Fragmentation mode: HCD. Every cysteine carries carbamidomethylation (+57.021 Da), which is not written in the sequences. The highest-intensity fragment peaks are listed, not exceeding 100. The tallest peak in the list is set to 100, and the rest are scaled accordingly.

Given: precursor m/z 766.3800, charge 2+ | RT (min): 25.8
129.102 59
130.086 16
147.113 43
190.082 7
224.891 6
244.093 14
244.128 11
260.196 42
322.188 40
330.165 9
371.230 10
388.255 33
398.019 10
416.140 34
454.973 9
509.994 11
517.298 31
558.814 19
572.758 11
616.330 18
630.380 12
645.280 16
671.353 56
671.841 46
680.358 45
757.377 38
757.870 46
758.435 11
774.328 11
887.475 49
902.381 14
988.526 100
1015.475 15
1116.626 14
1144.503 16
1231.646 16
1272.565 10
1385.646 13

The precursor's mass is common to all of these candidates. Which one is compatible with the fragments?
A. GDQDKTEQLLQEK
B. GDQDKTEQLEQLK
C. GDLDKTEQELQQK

B
Matched b and y ions per candidate: 17 for A, 22 for B and 3 for C.

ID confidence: 99%
Fragment annotation: 988.526 is y(8), 129.102 is y(1)-H2O, 671.353 is y(11)-H2O 2+, 887.475 is y(7), 757.870 is parent-NH3 2+, 671.841 is y(11)-NH3 2+, 680.358 is y(11) 2+, 147.113 is y(1), 260.196 is y(2), 757.377 is parent-H2O 2+, 416.140 is b(4), 388.255 is y(3), 517.298 is y(4), 558.814 is y(9) 2+, 616.330 is y(10) 2+, 1144.503 is b(10), 130.086 is y(1)-NH3, 645.280 is b(6), 1231.646 is y(10), 1015.475 is b(9), 1116.626 is y(9), 244.093 is internal-DQ, 902.381 is b(8), 1385.646 is b(12), 630.380 is y(5), 758.435 is y(6), 572.758 is b(10) 2+, 774.328 is b(7), 244.128 is internal-DK, 371.230 is y(3)-NH3, 1272.565 is b(11)